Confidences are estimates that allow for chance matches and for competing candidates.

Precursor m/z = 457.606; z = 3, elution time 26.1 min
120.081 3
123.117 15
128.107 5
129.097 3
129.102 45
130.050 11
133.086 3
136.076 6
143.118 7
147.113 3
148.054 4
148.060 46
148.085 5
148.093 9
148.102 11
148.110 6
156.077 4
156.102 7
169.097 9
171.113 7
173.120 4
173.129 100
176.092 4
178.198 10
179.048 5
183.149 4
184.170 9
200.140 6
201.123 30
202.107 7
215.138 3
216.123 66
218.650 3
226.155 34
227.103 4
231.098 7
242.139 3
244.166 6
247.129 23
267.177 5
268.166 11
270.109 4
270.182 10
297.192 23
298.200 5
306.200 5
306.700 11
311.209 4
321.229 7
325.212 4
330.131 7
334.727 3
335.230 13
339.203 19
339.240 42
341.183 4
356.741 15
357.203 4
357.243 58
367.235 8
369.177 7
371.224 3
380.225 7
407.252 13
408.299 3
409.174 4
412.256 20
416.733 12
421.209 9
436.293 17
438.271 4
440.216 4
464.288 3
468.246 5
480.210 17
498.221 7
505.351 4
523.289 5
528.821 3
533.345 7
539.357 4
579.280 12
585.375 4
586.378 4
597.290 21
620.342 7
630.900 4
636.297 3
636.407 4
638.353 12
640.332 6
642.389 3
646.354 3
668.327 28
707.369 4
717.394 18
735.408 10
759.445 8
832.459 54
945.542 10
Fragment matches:
a2: 173.129
y8: 832.459
PKI internal: 339.240
y2-H2O: 226.155
b2: 201.123
y3-H2O: 297.192
y4: 412.256
y7-H2O: 717.394
PKIP internal: 436.293
b8-NH3++: 407.252
y8++: 416.733
y6: 638.353
b5++: 270.182
y9: 945.542
y7: 735.408
PPPE internal: 421.209
b7++: 367.235
y6-H2O: 620.342
PKIPP internal: 533.345
y2: 244.166
y5-H2O: 523.289
b5: 539.357
b6: 636.407
Top candidate: TVPKIPPPEPAKP, 0.99
Calculated mass: 1369.7969 Da
Matched intensity: 39%
Residues the ladder does not order: T1-V2, P3-K4, P8-E9, P10-A11, K12-P13

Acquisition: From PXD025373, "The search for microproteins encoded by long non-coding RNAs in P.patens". The sample was obtained from Physcomitrium patens. The sample: material: gametophore; extract: endogenous peptides. Digestion: none; peptides measured without protease treatment. The measurements used Q Exactive HF as the mass spectrometer and HCD for fragmentation.